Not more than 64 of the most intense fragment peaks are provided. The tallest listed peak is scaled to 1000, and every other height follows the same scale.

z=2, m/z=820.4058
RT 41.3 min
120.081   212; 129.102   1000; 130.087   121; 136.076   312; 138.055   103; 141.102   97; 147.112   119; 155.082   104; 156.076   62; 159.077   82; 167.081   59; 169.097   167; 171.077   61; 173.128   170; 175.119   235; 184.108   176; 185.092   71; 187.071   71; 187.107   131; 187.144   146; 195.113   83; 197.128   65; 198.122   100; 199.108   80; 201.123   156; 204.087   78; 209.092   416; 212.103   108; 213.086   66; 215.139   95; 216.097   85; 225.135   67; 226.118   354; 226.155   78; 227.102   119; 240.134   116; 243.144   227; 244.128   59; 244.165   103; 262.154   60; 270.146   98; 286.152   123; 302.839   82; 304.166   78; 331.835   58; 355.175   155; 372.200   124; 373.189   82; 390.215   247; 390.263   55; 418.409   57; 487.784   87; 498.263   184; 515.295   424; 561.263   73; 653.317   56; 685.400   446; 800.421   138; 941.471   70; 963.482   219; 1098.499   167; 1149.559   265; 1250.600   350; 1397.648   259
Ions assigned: y1 +R (175.119) | y5 (515.295) | y7 +AV (685.400) | y8 +D (800.421) | y9 +Y (963.482) | y11 +GE (1149.559) | y12 +T (1250.600) | y13 +F (1397.648) | b2 +NK (243.144) | b3 +F (390.215) | y5-NH3 (498.263) | b2-H2O (225.135) | b2-NH3 (226.118) | b3-H2O (372.200) | b3-NH3 (373.189) | int PA-CO (141.102) | int TG (159.077) | int PA (169.097) | int GE (187.071) | int VP (197.128) | int ATA (244.128) | int PAT (270.146) | F immonium (120.081) | Y immonium (136.076)
Candidate peptides:
  NKFTGEYDAVPATAR [99%]
Share of listed intensity explained: 48%; Bond coverage: 8 of 14; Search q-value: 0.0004

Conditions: Conditions of this sample: material: conidial surface peptides (trypsin shaving); medium: potato dextrose agar. Proteins were subjected to digestion with trypsin. The measurements were made on Q Exactive HF.